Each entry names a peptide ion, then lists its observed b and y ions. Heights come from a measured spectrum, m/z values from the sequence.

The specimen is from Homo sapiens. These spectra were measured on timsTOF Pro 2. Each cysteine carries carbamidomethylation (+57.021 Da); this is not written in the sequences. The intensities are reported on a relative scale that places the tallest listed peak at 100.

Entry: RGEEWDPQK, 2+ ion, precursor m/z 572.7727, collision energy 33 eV
> (343.1725, 29%) b3
> (372.2242, 62%) y3
> (472.2150, 10%) b4
> (487.2511, 20%) y4
> (658.2944, 36%) b5
> (673.3304, 15%) y5
> (773.3213, 100%) b6
> (802.3730, 23%) y6
> (870.3741, 5%) b7
> (998.4326, 8%) b8

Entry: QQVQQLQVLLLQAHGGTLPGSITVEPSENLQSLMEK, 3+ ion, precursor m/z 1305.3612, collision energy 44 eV
> (802.8954, 100%) y14²⁺
> (902.9535, 98%) y16²⁺
> (1115.5673, 55%) y21²⁺
> (1178.6892, 10%) b10
> (1255.7081, 24%) b24²⁺
> (1275.6249, 55%) y11
> (1481.7814, 48%) y28²⁺
> (1503.7360, 48%) y13

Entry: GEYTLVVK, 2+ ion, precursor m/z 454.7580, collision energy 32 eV
> (246.1812, 86%) y2
> (345.2496, 70%) y3
> (458.3337, 100%) y4
> (559.3813, 57%) y5
> (722.4447, 68%) y6

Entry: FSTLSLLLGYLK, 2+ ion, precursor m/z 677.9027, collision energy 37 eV
> (260.1969, 28%) y2
> (480.2816, 72%) y4
> (593.3657, 100%) y5
> (706.4498, 55%) y6
> (819.5339, 14%) y7
> (906.5659, 74%) y8
> (1120.6976, 92%) y10

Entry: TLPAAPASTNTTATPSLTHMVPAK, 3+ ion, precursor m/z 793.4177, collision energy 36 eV
> (218.1499, 93%) y2
> (312.1918, 56%) b3
> (315.2027, 66%) y3
> (383.2289, 31%) b4
> (414.2711, 52%) y4
> (454.2660, 40%) b5
> (540.7972, 89%) y10²⁺
> (591.3210, 100%) y11²⁺
> (677.3634, 55%) y13²⁺
> (835.4326, 71%) y16²⁺
> (962.9935, 73%) y19²⁺
> (983.5342, 34%) y9
> (998.5120, 36%) y20²⁺
> (1034.0306, 59%) y21²⁺
> (1080.5870, 42%) y10
> (1082.5570, 73%) y22²⁺
> (1181.6348, 57%) y11
> (1252.6719, 23%) y12